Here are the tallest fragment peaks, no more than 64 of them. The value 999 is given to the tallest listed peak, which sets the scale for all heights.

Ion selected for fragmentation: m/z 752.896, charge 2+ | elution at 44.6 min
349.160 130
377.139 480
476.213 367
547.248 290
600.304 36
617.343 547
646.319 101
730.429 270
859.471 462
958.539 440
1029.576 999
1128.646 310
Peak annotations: 617.343 y5, 730.429 y6 +I, 859.471 y7 +E, 958.539 y8 +V, 1029.576 y9 +A, 1128.646 y10 +V, 476.213 b5, 547.248 b6 +A, 646.319 b7 +V
Candidate peptides:
  [Formyl]-GSGFVAVEIPFTPR: 0.35
Observed mass: 1503.777 Da

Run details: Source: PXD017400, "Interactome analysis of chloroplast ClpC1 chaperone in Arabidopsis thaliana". The analysed material came from Arabidopsis thaliana. Conditions of this sample: material: rosette leaf, StrepTactin affinity eluate. The digestion used trypsin. The mass spectrometer used for acquisition was Q Exactive.